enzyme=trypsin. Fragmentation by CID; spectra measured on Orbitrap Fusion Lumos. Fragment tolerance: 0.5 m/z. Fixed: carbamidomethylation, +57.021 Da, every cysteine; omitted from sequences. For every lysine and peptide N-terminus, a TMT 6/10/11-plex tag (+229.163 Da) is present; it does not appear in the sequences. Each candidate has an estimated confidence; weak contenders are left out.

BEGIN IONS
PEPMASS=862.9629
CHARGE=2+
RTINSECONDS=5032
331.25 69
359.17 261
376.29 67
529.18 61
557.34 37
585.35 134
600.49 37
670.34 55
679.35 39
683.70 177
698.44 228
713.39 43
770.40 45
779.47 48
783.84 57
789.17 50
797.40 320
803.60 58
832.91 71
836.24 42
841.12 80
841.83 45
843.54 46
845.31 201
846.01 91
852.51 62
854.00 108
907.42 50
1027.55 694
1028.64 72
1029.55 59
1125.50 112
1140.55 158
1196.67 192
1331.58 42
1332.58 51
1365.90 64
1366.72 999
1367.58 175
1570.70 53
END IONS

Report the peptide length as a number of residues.
A total of 14 residues.

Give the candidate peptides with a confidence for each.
{"EPELPCGLAPAVSR": "secure"}

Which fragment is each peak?
529.18	y5
600.49	y6
713.39	y7
770.40	y8
1027.55	y10
1140.55	y11
1366.72	y13
683.70	y13^2+
359.17	b1
585.35	b3
698.44	b4
1125.50	b8
1196.67	b9
331.25	a1
557.34	a3
670.34	a4
854.00	precursor-H2O^2+
1028.64	y10 13C
1367.58	y13 13C

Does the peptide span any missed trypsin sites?
None.

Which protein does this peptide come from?
Gem-associated protein 5 (GEMIN5, Q8TEQ6), residues 788 to 801.

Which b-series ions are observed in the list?
b1, b3, b4, b8 and b9.